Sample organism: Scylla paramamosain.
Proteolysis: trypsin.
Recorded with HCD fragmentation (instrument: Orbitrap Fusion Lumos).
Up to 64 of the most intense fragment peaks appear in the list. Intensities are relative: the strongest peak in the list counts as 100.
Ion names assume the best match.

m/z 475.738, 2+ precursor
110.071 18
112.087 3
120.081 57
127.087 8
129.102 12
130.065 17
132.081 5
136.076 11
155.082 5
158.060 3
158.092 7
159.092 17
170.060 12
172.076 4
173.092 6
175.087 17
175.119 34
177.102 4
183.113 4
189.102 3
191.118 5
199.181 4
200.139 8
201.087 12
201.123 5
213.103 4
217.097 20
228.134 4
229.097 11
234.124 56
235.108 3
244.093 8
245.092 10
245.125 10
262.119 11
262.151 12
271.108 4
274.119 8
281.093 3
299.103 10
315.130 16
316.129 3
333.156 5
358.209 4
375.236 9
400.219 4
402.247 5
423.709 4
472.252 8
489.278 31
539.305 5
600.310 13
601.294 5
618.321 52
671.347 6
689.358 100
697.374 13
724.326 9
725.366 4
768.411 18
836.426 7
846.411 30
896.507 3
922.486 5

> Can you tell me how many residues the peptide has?
A total of 8 residues.

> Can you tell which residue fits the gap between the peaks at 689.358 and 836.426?
A difference of 147.068 is observed; it matches phenylalanine (F), residue mass 147.068.

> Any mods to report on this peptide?
No, there is none to report.

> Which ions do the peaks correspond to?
[(175.119, "y1"), (262.151, "y2"), (375.236, "y3"), (489.278, "y4"), (618.321, "y5"), (689.358, "y6"), (836.426, "y7"), (262.119, "b2"), (333.156, "b3"), (158.092, "y1-NH3"), (245.125, "y2-NH3"), (358.209, "y3-NH3"), (472.252, "y4-NH3"), (600.310, "y5-H2O"), (601.294, "y5-NH3"), (671.347, "y6-H2O"), (245.092, "b2-NH3"), (316.129, "b3-NH3"), (234.124, "a2"), (173.092, "int. AE-CO"), (183.113, "int. IS-H2O"), (200.139, "int. NI-CO"), (201.087, "int. AE"), (201.123, "int. IS"), (228.134, "int. NI"), (244.093, "int. EN"), (315.130, "int. AEN"), (112.087, "Imm-R-NH3"), (120.081, "Imm-F")]

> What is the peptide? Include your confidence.
* NFAENISR (confidence 0.99)